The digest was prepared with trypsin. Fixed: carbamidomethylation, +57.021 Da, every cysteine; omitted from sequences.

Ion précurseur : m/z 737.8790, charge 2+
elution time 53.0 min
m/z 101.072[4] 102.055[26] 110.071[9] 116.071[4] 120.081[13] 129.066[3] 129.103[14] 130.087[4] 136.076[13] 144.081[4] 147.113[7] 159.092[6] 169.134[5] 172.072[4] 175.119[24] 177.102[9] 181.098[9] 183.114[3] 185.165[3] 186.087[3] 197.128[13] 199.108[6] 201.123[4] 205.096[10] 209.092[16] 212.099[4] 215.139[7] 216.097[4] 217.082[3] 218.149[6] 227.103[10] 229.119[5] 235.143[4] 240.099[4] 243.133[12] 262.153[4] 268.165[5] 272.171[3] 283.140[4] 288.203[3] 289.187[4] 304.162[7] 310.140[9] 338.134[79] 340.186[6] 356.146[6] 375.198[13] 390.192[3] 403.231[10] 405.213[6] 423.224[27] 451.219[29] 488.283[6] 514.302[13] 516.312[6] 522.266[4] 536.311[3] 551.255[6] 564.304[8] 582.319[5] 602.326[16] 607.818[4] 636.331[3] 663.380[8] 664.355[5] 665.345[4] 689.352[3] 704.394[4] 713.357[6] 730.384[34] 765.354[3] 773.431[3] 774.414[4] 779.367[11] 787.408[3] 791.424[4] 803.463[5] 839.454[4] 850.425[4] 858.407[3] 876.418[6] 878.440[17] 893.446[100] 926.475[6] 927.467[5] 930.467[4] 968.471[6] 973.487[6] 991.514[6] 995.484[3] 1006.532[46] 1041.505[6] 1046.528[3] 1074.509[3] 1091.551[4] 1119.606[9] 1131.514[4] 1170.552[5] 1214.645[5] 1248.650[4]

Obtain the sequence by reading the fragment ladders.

The precursor m/z of 737.8790 at charge 2+ translates to a neutral mass of 1473.743 Da.

y-ion series, C-terminus onward, starting at 19.018 (water plus a proton):
y1 175.119: +156.101 = R
y2 304.162: +129.043 = E
y3 375.198: +71.036 = A
y4 488.283: +113.085 = L/I
y5 602.326: +114.043 = N
y6 730.384: +128.058 = Q
y7 893.446: +163.062 = Y
y8 1006.532: +113.086 = L/I
y9 1119.606: +113.074 = L/I
y10 1248.650: +129.044 = E
From the final y ion to the full peptide (MH+): 226.10 = possibly E + P

The b ladder begins at 1.007 (a proton) and is read from the N-terminus:
b2 227.103: +226.096 = possibly E + P
b3 356.146: +129.043 = E
b5 582.319: +226.173 = perhaps L/I + L/I

Combined: {226.096}ELLYQNLAER. These steps give only the mass of each gap. L stands for leucine or isoleucine, which have the same mass.

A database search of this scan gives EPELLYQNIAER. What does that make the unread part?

EP accounts for the 226.096 gap (calc. 226.095).
The peptide's calculated mass is 1473.746 Da.

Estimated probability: 99%
Annotation: {"y1": 175.119, "y2": 304.162, "y3": 375.198, "y4": 488.283, "y5": 602.326, "y6": 730.384, "y7": 893.446, "y8": 1006.532, "y9": 1119.606, "y10": 1248.650, "b2": 227.103, "b3": 356.146, "b5": 582.319, "y6-NH3": 713.357, "y7-NH3": 876.418, "y11-H2O 2+": 664.355, "b2-H2O": 209.092, "b3-H2O": 338.134, "b4-H2O": 451.219, "b5-H2O": 564.304, "a1": 102.055, "a2": 199.108, "int. EL-CO": 215.139, "int. EL": 243.133, "int. PEL": 340.186, "int. LYQ": 405.213, "immonium Q": 101.072, "immonium Y": 136.076}